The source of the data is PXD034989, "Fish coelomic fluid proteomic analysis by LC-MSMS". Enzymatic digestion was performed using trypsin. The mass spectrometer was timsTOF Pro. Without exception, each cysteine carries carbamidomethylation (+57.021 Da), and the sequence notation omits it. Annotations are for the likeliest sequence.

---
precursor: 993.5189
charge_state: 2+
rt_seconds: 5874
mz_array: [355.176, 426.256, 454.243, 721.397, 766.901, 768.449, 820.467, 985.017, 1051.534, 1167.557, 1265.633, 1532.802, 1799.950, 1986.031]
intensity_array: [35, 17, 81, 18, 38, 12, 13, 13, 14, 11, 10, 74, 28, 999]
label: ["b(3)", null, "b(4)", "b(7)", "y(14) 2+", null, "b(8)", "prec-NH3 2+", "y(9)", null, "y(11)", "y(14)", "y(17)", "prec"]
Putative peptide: WPAVPAVVDTAFEDLVTR - 90%
PTMs: none
Elemental formula: C92H140N22O27
Calculated mass: 1985.0258 Da
Precursor mass error: -1.3 ppm
Stretches of unproven order: P2-A3, P5-V7, T10-R18